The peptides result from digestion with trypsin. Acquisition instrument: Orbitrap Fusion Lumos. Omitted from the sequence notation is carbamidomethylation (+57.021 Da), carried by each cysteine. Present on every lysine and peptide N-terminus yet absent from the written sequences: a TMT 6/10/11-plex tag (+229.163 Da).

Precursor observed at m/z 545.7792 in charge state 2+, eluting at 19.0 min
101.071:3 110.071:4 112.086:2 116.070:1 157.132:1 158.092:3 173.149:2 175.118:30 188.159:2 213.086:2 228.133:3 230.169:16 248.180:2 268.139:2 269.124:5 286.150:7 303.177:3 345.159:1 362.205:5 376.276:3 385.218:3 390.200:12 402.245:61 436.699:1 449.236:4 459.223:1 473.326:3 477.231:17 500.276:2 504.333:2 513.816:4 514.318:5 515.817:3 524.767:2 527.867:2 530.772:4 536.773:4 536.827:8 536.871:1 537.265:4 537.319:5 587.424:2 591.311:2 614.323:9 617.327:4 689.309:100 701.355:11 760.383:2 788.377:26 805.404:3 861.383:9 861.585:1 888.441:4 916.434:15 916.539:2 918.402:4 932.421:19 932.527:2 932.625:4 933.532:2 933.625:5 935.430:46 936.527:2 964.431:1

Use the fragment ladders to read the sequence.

The precursor appears at m/z 545.7792 with charge 2+; its neutral mass is 1089.544 Da.

y series, C-terminal end first, starting from the mass of water plus a proton (19.018):
y1 175.118: +156.100 = R
y2 303.177: +128.059 = Q
y3 402.245: +99.068 = V
y5 614.323: +212.078 = possibly D + P (order not shown)
y6 701.355: +87.032 = S
Remainder from the last y ion to MH+: 389.20 = C(+57.02) with the terminal +229.16

The b series goes from the N-terminus, and its starting value is a proton (1.007):
b1 390.200: +389.193 = C(+57.02) with the terminal +229.16
b2 477.231: +87.031 = S
b4 689.309: +212.078 = possibly D + P (order not shown)
b5 788.377: +99.068 = V
b6 916.434: +128.057 = Q
The last b ion falls 156.11 short of MH+ minus water, which corresponds to R

Combined: CS<212.078>VQR. These steps give only the mass of each gap.

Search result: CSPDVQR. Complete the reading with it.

PD weighs 212.080, for the gap of 212.078.
The whole peptide comes to 1089.544 Da, against 1089.544 measured.

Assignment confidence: very strong
Peaks accounted for: 101.071: imm. Q, 112.086: imm. R-NH3, 158.092: y1-NH3, 175.118: y1, 213.086: int(PD), 228.133: int(VQ), 230.169: whole tag, 286.150: y2-NH3, 303.177: y2, 362.205: a1, 385.218: y3-NH3, 390.200: b1, 402.245: y3, 449.236: a2, 459.223: b2-H2O, 477.231: b2, 536.773: p-H2O++, 537.265: p-NH3++, 614.323: y5, 689.309: b4, 701.355: y6, 760.383: a5, 788.377: b5, 888.441: a6, 916.434: b6